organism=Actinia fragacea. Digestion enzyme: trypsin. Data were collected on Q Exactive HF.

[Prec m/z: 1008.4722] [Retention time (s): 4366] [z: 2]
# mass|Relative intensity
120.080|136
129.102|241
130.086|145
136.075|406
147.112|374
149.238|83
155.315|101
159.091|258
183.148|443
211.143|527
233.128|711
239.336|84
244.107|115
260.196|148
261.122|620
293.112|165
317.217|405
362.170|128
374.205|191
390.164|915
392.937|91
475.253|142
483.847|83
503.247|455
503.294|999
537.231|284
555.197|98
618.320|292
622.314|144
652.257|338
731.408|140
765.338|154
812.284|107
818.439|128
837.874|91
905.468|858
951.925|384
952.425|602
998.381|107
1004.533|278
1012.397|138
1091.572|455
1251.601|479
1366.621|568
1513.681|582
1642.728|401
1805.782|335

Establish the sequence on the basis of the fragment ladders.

Charge 2+ and m/z 1008.4722 put the neutral mass of the precursor at 2014.930 Da.

y ladder as read from the C-terminus, with water plus a proton (19.018) as the base:
y1 147.112: +128.094 = K
y2 260.196: +113.084 = L/I
y3 317.217: +57.021 = G
y4 503.294: +186.077 = W
y5 618.320: +115.026 = D
y6 731.408: +113.088 = L/I
y7 818.439: +87.031 = S
y8 905.468: +87.029 = S
y9 1004.533: +99.065 = V
y10 1091.572: +87.039 = S
y11 1251.601: +160.029 = C(+57.02)
y12 1366.621: +115.020 = D
y13 1513.681: +147.060 = F
y14 1642.728: +129.047 = E
y15 1805.782: +163.054 = Y
MH+ minus the last y ion: 210.16 = a gap, perhaps L/I + P

The b ladder begins at 1.007 (a proton) and is read from the N-terminus:
b2 211.143: +210.136 = a gap, perhaps L/I + P
b3 374.205: +163.062 = Y
b4 503.247: +129.042 = E
b6 765.338: +262.091 = a gap, perhaps D + F, or M + M
b8 1012.397: +247.059 = a gap, perhaps C(+57.02) + S

From these steps alone: <gap 210.136>YEFDC(cam)SVSSLDWGLK. Any L could be I.

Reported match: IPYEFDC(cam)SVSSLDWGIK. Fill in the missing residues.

- IP: calculated 210.137, observed 210.136
Total: 2014.935 Da calculated, 2014.930 Da from the precursor.

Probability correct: 0.99
What each peak is: y4 at 503.294; internal PYE at 390.164; y8 at 905.468; internal PY-CO at 233.128; internal PY at 261.122; y16++ M+1 at 952.425; y13 at 1513.681; y12 at 1366.621; b2 at 211.143; y11 at 1251.601; y10 at 1091.572; b4 at 503.247; a2 at 183.148; Y immonium at 136.075; y3 at 317.217; y14 at 1642.728; y16++ at 951.925; y1 at 147.112; internal PYEFD at 652.257; y15 at 1805.782; y5 at 618.320; internal PYEF at 537.231; y9 at 1004.533; W immonium at 159.091; y1-H2O at 129.102; b3 at 374.205; internal YE at 293.112; b6 at 765.338; y2 at 260.196; y1-NH3 at 130.086; a4 at 475.253; y6 at 731.408; b8 at 1012.397; F immonium at 120.080; y7 at 818.439; internal WG at 244.107; internal PYEFDC(cam) at 812.284